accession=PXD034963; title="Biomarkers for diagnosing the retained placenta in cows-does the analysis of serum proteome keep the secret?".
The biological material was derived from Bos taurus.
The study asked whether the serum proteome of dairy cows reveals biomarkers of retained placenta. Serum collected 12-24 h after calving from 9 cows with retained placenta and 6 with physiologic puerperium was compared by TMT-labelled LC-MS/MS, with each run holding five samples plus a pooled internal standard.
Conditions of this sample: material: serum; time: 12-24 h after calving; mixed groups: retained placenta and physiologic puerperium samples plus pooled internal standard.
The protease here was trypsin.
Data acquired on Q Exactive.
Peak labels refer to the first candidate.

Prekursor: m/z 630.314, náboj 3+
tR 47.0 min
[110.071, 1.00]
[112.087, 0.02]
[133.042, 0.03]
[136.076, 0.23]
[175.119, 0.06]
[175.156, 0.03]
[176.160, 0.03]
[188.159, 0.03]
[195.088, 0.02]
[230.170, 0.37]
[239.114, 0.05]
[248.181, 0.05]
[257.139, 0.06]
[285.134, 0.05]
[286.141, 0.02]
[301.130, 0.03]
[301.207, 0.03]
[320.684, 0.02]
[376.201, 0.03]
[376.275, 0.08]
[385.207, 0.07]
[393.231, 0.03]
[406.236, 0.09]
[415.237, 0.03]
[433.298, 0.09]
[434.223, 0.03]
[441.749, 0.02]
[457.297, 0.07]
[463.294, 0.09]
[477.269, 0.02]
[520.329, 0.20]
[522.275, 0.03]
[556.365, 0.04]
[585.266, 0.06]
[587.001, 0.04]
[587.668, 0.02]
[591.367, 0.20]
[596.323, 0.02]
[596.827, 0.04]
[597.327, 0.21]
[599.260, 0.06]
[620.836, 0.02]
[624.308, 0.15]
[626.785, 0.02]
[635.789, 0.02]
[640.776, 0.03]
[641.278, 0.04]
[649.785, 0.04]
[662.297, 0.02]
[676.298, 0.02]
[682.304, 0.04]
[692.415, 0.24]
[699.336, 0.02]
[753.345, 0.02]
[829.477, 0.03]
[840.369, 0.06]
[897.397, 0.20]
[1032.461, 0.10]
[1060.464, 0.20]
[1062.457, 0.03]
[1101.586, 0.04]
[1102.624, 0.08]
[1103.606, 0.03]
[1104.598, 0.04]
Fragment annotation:
376.275,y1
433.298,y2
520.329,y3
591.367,y4
692.415,y5
829.477,y6
415.237,y6²⁺
393.231,b1
522.275,b2
682.304,b3
753.345,b4
840.369,b5
897.397,b6
1060.464,b7
599.260,b8²⁺
649.785,b9²⁺
406.236,y6-H2O²⁺
640.776,b9-H2O²⁺
676.298,b10-H2O²⁺
1032.461,a7
624.308,precursor-H2O³⁺
239.114,internal-HT
301.130,internal-YH
110.071,immonium H
133.042,immonium C(cam)
136.076,immonium Y
230.170,tag ion
641.278,b9-H2O²⁺+i
Sequence: (+229.16)-YEC(+57.02)ASGYHTASGK(+229.16)
Estimated confidence: near certain, 99%
Next best: none found
Modifications: a TMT 6/10/11-plex tag on the N-terminus, carbamidomethylation on C3 and a TMT 6/10/11-plex tag on K13 | Chemical formula: C76[13C]8H127N19[15N]2O26S | Intensity explained: 71% | Source protein: Coagulation factor XIII B chain (F13B, Q2TBQ1) | Residues: 178-190 | Organism: Bos taurus | Precursor neutral mass: 1887.920 Da | Order taken from the database: none